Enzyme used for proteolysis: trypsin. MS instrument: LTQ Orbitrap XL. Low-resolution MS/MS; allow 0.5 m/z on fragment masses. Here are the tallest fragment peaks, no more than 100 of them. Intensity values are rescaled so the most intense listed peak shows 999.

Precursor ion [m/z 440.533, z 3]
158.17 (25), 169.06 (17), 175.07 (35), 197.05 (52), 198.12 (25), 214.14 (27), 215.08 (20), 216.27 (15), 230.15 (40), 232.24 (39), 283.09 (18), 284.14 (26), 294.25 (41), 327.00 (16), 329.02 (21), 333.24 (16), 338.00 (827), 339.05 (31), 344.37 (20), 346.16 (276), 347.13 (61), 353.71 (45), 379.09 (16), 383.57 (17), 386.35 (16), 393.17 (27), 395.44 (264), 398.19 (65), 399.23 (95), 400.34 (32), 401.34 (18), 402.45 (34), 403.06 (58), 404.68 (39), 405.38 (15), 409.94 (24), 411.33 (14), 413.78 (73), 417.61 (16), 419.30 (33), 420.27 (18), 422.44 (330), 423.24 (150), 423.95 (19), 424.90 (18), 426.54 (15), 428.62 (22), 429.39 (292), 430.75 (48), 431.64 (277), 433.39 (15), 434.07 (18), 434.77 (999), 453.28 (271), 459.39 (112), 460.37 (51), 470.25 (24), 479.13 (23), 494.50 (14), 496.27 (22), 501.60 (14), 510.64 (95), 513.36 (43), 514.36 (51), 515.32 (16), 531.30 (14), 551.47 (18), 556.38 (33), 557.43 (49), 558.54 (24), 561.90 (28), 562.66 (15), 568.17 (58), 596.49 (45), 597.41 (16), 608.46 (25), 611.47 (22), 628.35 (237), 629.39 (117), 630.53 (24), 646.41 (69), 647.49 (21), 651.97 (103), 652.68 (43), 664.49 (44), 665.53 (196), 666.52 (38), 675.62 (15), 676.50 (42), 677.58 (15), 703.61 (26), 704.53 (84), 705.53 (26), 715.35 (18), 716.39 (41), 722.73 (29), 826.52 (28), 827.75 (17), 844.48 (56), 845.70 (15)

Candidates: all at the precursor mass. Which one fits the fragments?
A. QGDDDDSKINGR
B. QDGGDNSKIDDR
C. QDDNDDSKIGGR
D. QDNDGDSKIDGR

Final answer: A, QGDDDDSKINGR.

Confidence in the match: 99%
Interpreted peaks: 232.24 is y2, 338.00 is y6^2, 346.16 is y3, 395.44 is y7^2, 399.23 is b4-NH3, 400.34 is b4-NH3 M+1, 422.44 is b8-H2O^2, 431.64 is b8^2, 434.77 is precursor-H2O^3, 459.39 is y4, 510.64 is y9^2, 628.35 is b6-H2O, 629.39 is b6-H2O M+1, 646.41 is b6, 647.49 is b6 M+1